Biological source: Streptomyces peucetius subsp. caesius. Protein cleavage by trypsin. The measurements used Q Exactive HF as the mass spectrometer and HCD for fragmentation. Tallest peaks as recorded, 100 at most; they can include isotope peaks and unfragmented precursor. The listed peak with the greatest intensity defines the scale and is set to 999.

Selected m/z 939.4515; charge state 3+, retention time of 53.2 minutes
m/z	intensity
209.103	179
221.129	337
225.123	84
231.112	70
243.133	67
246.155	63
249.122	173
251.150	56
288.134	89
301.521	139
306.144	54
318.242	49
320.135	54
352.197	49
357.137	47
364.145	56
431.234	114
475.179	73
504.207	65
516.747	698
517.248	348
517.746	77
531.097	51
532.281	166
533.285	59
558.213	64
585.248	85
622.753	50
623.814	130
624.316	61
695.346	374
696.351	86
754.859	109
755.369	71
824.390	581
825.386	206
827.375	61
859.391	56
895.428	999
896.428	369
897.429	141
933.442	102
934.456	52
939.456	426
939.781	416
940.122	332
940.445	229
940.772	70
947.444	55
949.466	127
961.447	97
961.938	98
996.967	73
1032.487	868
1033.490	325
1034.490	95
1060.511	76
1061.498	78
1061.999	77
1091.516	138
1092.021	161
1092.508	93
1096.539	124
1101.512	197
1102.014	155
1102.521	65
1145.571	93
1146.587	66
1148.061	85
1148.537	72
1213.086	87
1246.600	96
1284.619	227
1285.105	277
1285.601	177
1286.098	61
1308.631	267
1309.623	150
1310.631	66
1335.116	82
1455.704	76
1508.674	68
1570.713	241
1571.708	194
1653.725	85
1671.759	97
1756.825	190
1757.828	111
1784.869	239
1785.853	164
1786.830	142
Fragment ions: 246.155: y(2) | 431.234: y(4) | 532.281: y(5) | 695.346: y(6) | 824.390: y(7) | 895.428: y(8) | 1032.487: y(9) | 516.747: y(9)++ | 1145.571: y(10) | 1246.600: y(11) | 623.814: y(11)++ | 754.859: y(13)++ | 1091.516: y(19)++ | 1148.061: y(20)++ | 1284.619: y(23)++ | 1335.116: y(24)++ | 249.122: b(2) | 306.144: b(3) | 949.466: b(9) | 1096.539: b(10) | 1308.631: b(12) | 1455.704: b(13) | 1570.713: b(14) | 1671.759: b(15) | 1784.869: b(16) | 961.447: b(17)++ | 996.967: b(18)++ | 1061.498: b(19)++ | 231.112: b(2)-H2O | 288.134: b(3)-H2O | 504.207: b(5)-H2O | 1653.725: b(15)-H2O | 827.375: b(15)-H2O++ | 221.129: a(2) | 933.442: precursor-H2O+++ | 209.103: HA internal | 225.123: EI-H2O internal | 243.133: EI internal | 251.150: IH internal | 352.197: TIH internal | 475.179: PDFD internal | 517.248: y(9)++ isotope | 517.746: y(9)++ 2nd isotope | 533.285: y(5) isotope | 624.316: y(11)++ isotope | 696.351: y(6) isotope | 825.386: y(7) isotope | 896.428: y(8) isotope | 897.429: y(8) 2nd isotope | 1033.490: y(9) isotope | 1034.490: y(9) 2nd isotope | 1061.999: b(19)++ isotope | 1092.021: y(19)++ isotope | 1571.708: b(14) isotope
Putative IDs:
- FTGSEIASRFPDFDTIHAEYTGQRA	high
Modified residues: none; Molecular formula: C125H182N34O41; Theoretical neutral mass: 2815.3202 Da; Precursor mass error: +4.4 ppm; Bond coverage: 18 of 24; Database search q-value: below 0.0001; Order not fixed by the main ion series: S4-E5, A7-R9, P11-D12, G22-Q23, R24-A25